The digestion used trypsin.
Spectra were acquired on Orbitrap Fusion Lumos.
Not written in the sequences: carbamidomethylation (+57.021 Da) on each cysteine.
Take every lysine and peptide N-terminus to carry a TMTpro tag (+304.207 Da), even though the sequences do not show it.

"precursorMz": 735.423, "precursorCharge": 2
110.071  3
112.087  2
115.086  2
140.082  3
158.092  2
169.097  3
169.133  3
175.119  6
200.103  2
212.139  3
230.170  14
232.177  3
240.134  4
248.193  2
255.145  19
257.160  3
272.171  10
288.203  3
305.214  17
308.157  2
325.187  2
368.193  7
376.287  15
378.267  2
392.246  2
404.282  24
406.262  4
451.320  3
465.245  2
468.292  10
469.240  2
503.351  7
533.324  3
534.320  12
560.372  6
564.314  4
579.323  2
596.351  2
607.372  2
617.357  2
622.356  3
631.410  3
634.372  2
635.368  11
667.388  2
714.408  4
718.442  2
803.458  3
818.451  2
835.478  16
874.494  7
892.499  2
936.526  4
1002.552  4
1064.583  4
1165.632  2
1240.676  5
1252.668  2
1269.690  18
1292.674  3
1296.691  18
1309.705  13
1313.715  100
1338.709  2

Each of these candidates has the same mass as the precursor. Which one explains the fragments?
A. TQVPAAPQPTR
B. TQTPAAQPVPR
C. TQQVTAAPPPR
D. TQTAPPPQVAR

Best fit: B

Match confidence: confident, 99%
Fragment matches: 112.09 -> R-17 immonium | 158.09 -> y1-17 | 175.12 -> y1 | 240.13 -> int PAA | 255.15 -> y2-17 | 272.17 -> y2 | 305.21 -> cleaved tag | 325.19 -> int QPV | 368.19 -> int PAAQ | 378.27 -> a1 | 406.26 -> b1 | 465.25 -> int PAAQP | 468.29 -> y4 | 534.32 -> b2 | 564.31 -> int PAAQPV | 579.32 -> y5-17 | 596.35 -> y5 | 607.37 -> a3 | 617.36 -> b3-18 | 635.37 -> b3 | 667.39 -> y6 | 714.41 -> b4-18 | 803.46 -> b5 | 818.45 -> y8-17 | 835.48 -> y8 | 874.49 -> b6 | 936.53 -> y9 | 1002.55 -> b7 | 1064.58 -> y10